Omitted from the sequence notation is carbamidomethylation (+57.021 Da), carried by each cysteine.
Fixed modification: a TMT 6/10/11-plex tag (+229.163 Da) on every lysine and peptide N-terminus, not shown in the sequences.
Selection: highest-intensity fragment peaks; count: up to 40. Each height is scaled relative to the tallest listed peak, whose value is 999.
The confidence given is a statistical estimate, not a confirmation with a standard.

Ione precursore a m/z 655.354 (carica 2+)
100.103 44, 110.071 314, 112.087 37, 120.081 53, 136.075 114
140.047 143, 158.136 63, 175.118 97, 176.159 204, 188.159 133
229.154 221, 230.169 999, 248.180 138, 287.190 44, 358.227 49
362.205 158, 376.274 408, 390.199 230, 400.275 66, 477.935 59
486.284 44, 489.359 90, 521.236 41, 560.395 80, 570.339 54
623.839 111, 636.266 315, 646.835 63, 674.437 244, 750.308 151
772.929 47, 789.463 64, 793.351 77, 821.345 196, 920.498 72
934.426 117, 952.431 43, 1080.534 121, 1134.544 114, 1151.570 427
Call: CMDNALK
Match confidence: 99%
Modifications: only the fixed ones
Calculated mass: 1308.6936 Da
Bond coverage: 6 of 6
Organism: Nematostella vectensis
Ion assignments: intact tag at 230.169, y1 at 376.274, b3 at 636.266, y4 at 674.437, b1 at 390.199, b5 at 821.345, a1 at 362.205, b4 at 750.308, b6 at 934.426, y2 at 489.359, y3 at 560.395, a5 at 793.351, y6 at 920.498, y5 at 789.463, precursor-NH3++ at 646.835, b2 at 521.236

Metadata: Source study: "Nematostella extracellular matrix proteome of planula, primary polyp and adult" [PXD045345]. Biological source: Nematostella vectensis. The peptides come from proteins digested with trypsin. Mass spectrometer used: Q Exactive.